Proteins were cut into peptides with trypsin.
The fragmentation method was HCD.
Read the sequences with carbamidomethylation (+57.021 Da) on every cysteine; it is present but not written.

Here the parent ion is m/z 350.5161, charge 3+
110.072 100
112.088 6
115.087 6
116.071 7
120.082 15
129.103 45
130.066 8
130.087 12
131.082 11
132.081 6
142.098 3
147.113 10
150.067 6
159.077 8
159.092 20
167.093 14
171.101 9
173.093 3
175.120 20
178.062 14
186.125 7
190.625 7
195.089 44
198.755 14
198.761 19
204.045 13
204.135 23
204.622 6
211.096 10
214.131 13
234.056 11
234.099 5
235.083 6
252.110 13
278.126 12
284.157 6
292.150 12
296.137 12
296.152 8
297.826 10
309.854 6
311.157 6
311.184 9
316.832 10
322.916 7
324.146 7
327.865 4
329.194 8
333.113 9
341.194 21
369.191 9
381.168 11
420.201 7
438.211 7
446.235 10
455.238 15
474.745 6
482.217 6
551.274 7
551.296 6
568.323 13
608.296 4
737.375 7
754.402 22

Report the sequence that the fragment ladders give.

At charge 3+, a precursor m/z of 350.5161 gives a neutral mass of 1048.526 Da.

y series, C-terminal residue first, counted from water plus a proton (19.018):
y1 147.113: +128.095 = K
y2 204.135: +57.022 = G
y3 341.194: +137.059 = H
y4 455.238: +114.044 = N
y5 568.323: +113.085 = L/I
y6 754.402: +186.079 = W
Delta mass, final y ion to intact peptide (MH+): 295.13 = a gap, not read here

From the N-terminus, the b series, with one proton (1.007) as its origin:
b2 159.077: +158.070 = a mass that would fit A + S, or G + T
b3 296.137: +137.060 = H
b4 482.217: +186.080 = W

Putting the steps together: [158.070 Da]HWLNHGK. This is not a full sequence. Mass does not tell L from I, so L stands for either.

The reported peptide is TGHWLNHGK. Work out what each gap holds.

Gap 158.070 -> TG (158.069)
The whole peptide comes to 1048.520 Da, against 1048.526 measured.

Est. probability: 99%
Fragment ions: immonium H = 110.072, y1-H2O = 129.103, int GH = 195.089, y2 = 204.135, y6 = 754.402, y3 = 341.194, immonium W = 159.092, y4 = 455.238, int GH-CO = 167.093, int NH = 252.110, y5 = 568.323, b3 = 296.137, y1-NH3 = 130.087, b3-H2O = 278.126, a2 = 131.082, int GHW = 381.168, y7+++ = 297.826, y8+++ = 316.832, y7++ = 446.235, y1 = 147.113, y3++ = 171.101, y6-NH3++ = 369.191, b2 = 159.077, int HW-CO = 296.152, y2-H2O = 186.125, int HWLN = 551.274, int HW = 324.146, y4-NH3 = 438.211, y6-NH3 = 737.375, b4 = 482.217, y8++ = 474.745, y5-NH3 = 551.296